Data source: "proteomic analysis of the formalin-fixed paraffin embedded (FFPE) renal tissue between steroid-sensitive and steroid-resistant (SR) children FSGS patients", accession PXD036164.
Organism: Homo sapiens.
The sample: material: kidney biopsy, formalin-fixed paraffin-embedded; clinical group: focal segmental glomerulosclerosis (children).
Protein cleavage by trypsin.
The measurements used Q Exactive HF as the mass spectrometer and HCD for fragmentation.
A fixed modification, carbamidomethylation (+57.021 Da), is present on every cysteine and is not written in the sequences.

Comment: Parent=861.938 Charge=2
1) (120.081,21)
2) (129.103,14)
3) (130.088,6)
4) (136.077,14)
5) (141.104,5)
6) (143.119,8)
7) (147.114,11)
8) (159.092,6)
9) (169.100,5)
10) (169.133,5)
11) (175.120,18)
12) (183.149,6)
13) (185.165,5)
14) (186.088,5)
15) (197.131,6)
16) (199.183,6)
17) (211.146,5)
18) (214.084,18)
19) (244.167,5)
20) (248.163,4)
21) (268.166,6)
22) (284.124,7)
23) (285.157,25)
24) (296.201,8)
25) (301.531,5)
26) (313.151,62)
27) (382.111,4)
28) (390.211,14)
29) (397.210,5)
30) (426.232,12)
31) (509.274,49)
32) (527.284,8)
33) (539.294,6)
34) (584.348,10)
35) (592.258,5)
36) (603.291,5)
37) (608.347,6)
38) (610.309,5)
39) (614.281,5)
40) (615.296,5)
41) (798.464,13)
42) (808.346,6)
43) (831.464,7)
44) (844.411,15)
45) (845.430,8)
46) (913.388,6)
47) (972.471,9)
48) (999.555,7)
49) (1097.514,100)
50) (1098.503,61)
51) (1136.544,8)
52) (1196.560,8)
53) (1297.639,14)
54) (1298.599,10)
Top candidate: [Formyl]-NAVITVPAYFNDSQR, probable, 85%
Chemical formula: C76H115N21O25; Calculated mass: 1721.8373 Da; Cleavages seen: 7 of 14; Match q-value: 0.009; Measured neutral mass: 1721.861 Da
Assignments:
y1+: 175.120
y3+: 390.211
y9+: 1097.514
y10+: 1196.560
y11+: 1297.639
b2+: 214.084
b3+: 313.151
b4+: 426.232
b5+: 527.284
b5-H2O+: 509.274
b6-H2O+: 608.347
a2+: 186.088
a3+: 285.157
int(PA-CO): 141.104
int(PA): 169.100
int(VP-CO): 169.133
int(VP): 197.131
int(VPA): 268.166
imm F: 120.081
imm Y: 136.077